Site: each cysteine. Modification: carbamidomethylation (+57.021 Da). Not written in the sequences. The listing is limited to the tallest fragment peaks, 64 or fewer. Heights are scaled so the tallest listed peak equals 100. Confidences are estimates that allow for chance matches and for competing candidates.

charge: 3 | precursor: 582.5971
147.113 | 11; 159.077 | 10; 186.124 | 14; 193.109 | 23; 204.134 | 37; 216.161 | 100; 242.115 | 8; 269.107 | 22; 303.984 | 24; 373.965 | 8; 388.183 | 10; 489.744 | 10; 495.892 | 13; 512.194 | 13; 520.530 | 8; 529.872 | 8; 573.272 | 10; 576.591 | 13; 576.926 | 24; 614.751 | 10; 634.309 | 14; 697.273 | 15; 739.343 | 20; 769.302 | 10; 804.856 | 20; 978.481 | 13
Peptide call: HMENANASEKN(deam)ESVGK
ID confidence: probable, 90%
Other contenders: none
PTMs: deamidation on N11 | Formula: C69H112N22O29S | Precursor mass error: +0.5 ppm | Explained intensity: 53% | Cleavages seen: 8 of 15 | Protein match: LIM domain and actin binding 1 (LIMA1, A0A3Q1MSV9) | Location: 687-702 | Residues whose order the peaks leave open: E3-N4, A5-N6, S8-K10, N11-V14
Annotation: 147.113 = y1, 159.077 = int AS, 186.124 = y2-H2O, 204.134 = y2, 269.107 = b2, 489.744 = y9²⁺, 512.194 = b4, 573.272 = y11-H2O²⁺, 576.591 = precursor-H2O³⁺, 576.926 = precursor-NH3³⁺, 634.309 = y6, 697.273 = b6, 739.343 = y14²⁺, 804.856 = y15²⁺, 978.481 = y9

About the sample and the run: Species of origin: Bos taurus. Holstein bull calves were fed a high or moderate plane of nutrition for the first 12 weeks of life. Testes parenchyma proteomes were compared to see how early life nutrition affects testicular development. Sample conditions: material: testes parenchyma. Proteins were cut into peptides with trypsin. Run on Q Exactive, fragmented with HCD.